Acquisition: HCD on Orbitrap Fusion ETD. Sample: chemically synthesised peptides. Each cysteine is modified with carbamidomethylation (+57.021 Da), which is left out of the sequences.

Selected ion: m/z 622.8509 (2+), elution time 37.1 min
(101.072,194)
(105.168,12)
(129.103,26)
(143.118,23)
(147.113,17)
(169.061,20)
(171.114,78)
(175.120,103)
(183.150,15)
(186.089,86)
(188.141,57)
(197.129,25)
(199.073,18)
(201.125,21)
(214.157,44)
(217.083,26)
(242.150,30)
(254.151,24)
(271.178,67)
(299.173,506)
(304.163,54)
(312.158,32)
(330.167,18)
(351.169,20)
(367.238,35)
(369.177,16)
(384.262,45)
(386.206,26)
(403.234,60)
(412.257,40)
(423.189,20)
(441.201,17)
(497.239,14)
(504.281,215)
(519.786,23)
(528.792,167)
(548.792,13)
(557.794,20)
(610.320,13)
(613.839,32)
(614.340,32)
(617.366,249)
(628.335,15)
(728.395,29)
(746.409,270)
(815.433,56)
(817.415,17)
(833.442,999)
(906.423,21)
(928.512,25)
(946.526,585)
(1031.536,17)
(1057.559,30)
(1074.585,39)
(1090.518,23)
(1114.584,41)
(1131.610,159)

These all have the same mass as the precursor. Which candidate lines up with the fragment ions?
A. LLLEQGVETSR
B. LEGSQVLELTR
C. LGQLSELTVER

Result: C, LGQLSELTVER.

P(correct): 99%
Matched peaks: {"imm. Q": 101.072, "a2": 143.118, "b2": 171.114, "y1": 175.120, "int. GQ": 186.089, "int. SE-H2O": 199.073, "int. LS": 201.125, "int. QL-CO": 214.157, "int. SE": 217.083, "int. QL": 242.150, "a3": 271.178, "b3": 299.173, "y2": 304.163, "int. LSE-H2O": 312.158, "int. LSE": 330.167, "a4": 384.262, "y3-NH3": 386.206, "y3": 403.234, "b4": 412.257, "y4": 504.281, "y9-H2O(2+)": 528.792, "y10-NH3(2+)": 557.794, "b6-H2O": 610.320, "p-H2O(2+)": 613.839, "p-NH3(2+)": 614.340, "y5": 617.366, "b6": 628.335, "y6-H2O": 728.395, "y6": 746.409, "y7-H2O": 815.433, "y7": 833.442, "y8-H2O": 928.512, "y8": 946.526, "y9-NH3": 1057.559, "y9": 1074.585, "y10-NH3": 1114.584, "y10": 1131.610}